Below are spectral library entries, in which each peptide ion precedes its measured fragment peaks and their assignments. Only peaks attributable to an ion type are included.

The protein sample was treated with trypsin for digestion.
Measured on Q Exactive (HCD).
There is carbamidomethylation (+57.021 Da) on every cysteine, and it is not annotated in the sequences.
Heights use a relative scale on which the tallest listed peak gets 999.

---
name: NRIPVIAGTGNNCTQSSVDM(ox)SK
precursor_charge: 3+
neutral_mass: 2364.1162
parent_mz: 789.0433
msms:
- [129.102, 752, "y1-H2O"]
- [130.086, 307, "y1-NH3"]
- [133.043, 218, "immonium C(cam)"]
- [147.113, 524, "y1"]
- [169.133, 282, "internal-PV-CO"]
- [185.129, 230, "internal-IA"]
- [197.128, 446, "internal-PV"]
- [271.151, 526, "b2"]
- [381.179, 298, "y3"]
- [384.235, 350, "b3"]
- [496.210, 394, "y4"]
- [580.353, 999, "b5"]
- [665.441, 317, "a6"]
- [682.312, 272, "y6"]
- [693.442, 796, "b6"]
- [705.339, 340, "y7-CH4SO"]
- [764.478, 568, "b7"]
- [769.336, 446, "y7"]
- [998.442, 296, "y9"]
Estimated probability: 99%

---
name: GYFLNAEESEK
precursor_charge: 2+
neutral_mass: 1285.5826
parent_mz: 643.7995
msms:
- [120.081, 999, "immonium F"]
- [129.103, 60, "y1-H2O"]
- [130.087, 41, "y1-NH3"]
- [136.076, 403, "immonium Y"]
- [147.113, 62, "y1"]
- [158.093, 11, "internal-NA-CO"]
- [186.087, 39, "internal-NA"]
- [193.098, 488, "a2"]
- [199.071, 21, "internal-ES-H2O"]
- [201.087, 24, "internal-AE"]
- [217.083, 18, "internal-ES"]
- [221.092, 204, "b2"]
- [228.135, 22, "internal-LN"]
- [233.165, 183, "internal-FL-CO"]
- [241.082, 10, "internal-EE-H2O"]
- [258.146, 50, "y2-H2O"]
- [259.093, 23, "internal-EE"]
- [261.160, 48, "internal-FL"]
- [276.156, 28, "y2"]
- [299.172, 17, "internal-LNA"]
- [311.138, 11, "y5(2+)"]
- [315.131, 35, "internal-NAE"]
- [328.115, 21, "internal-EES-H2O"]
- [330.129, 18, "internal-AEE"]
- [345.177, 13, "y3-H2O"]
- [346.126, 10, "internal-EES"]
- [363.188, 150, "y3"]
- [368.161, 130, "b3"]
- [375.201, 21, "internal-FLN"]
- [444.171, 24, "internal-NAEE"]
- [474.222, 51, "y4-H2O"]
- [492.231, 106, "y4"]
- [603.265, 35, "y5-H2O"]
- [621.273, 94, "y5"]
- [674.296, 13, "y6-H2O"]
- [692.311, 133, "y6"]
- [788.337, 14, "y7-H2O"]
- [789.328, 58, "y7-NH3"]
- [806.354, 310, "y7"]
- [901.424, 11, "y8-H2O"]
- [902.411, 18, "y8-NH3"]
- [919.438, 214, "y8"]
- [1066.506, 106, "y9"]
Estimated probability: 99%

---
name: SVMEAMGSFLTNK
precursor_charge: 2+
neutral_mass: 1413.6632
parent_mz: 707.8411
msms:
- [120.081, 250, "immonium F"]
- [129.102, 340, "y1-H2O"]
- [130.086, 119, "y1-NH3"]
- [147.113, 237, "y1"]
- [159.113, 999, "a2"]
- [187.108, 531, "b2"]
- [197.129, 55, "internal-LT-H2O"]
- [201.089, 67, "internal-EA"]
- [215.139, 47, "internal-LT"]
- [233.096, 254, "internal-ME-CO"]
- [235.108, 52, "internal-SF"]
- [244.129, 49, "y2-NH3"]
- [261.091, 537, "internal-ME"]
- [261.156, 201, "y2"]
- [274.119, 89, "internal-GSF-H2O"]
- [292.129, 63, "internal-GSF"]
- [314.118, 59, "internal-MEA-H2O"]
- [318.148, 141, "b3"]
- [332.128, 379, "internal-MEA"]
- [345.177, 61, "y3-NH3"]
- [362.204, 418, "y3"]
- [429.180, 53, "b4-H2O"]
- [447.191, 86, "b4"]
- [475.290, 209, "y4"]
- [622.361, 71, "y5"]
- [766.412, 367, "y7"]
- [897.455, 294, "y8"]
- [968.487, 391, "y9"]
- [1079.515, 65, "y10-H2O"]
- [1097.527, 183, "y10"]
- [1228.576, 153, "y11"]
Estimated probability: 99%

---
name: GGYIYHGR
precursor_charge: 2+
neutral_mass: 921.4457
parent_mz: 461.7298
msms:
- [136.076, 999, "immonium Y"]
- [158.093, 53, "y1-NH3"]
- [175.120, 141, "y1"]
- [232.141, 110, "y2"]
- [266.635, 34, "y4(2+)"]
- [278.114, 127, "b3"]
- [352.174, 39, "y3-NH3"]
- [369.200, 168, "y3"]
- [515.242, 26, "y4-NH3"]
- [532.265, 429, "y4"]
- [645.348, 143, "y5"]
Estimated probability: 98%